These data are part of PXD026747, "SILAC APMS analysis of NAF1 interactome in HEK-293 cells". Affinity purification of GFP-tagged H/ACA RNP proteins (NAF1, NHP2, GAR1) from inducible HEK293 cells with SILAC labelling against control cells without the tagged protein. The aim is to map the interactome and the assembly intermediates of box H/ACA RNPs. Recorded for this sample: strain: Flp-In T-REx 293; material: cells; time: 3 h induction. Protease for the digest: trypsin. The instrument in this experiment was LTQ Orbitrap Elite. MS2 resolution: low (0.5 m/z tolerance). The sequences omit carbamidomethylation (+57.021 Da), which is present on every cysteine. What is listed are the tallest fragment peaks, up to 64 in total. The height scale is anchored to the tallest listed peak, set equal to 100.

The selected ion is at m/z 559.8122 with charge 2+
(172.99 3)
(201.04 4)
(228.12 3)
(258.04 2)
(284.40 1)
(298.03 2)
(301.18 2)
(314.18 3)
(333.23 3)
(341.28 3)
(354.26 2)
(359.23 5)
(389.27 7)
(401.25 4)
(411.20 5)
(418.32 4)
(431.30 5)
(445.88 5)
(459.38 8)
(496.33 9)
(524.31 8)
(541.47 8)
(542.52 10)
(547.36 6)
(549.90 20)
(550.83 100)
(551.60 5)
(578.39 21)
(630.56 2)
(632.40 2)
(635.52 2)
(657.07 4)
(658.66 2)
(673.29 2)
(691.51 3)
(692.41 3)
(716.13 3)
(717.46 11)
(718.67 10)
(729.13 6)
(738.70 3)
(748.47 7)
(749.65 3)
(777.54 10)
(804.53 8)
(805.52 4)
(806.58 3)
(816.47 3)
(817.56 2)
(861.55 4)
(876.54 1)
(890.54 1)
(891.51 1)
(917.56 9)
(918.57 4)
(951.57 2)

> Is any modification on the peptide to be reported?
Yes. Reportable: a SILAC label on K10.

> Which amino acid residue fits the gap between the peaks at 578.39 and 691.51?
Observed difference: 113.12. Matching residue: leucine or isoleucine (L/I). Residue mass: 113.08.

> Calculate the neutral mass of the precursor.
1117.610 Da, obtained as 2 × (m/z − 1.00728).

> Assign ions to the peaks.
mz,ion
550.83,precursor-18(2+)
578.39,y5
541.47,b5
524.31,b5-17
748.47,y7
411.20,b4-17
431.30,y8(2+)
861.55,y8
401.25,y4-17
418.32,y4
691.51,y6
749.65,y7 13C

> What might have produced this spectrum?
QELGICPAVK(+4.03) (prob. 0.99)

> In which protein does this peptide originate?
Multifunctional protein CAD (CAD, P27708), residues 892 to 901.

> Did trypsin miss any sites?
No.

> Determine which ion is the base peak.
The annotation at m/z 550.83 is precursor-18(2+), which stands for the whole peptide after loss of water.

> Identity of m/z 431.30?
The ion y8(2+) gives the peak at m/z 431.30; it corresponds to the last 8 residues (LGICPAVK), charge 2+.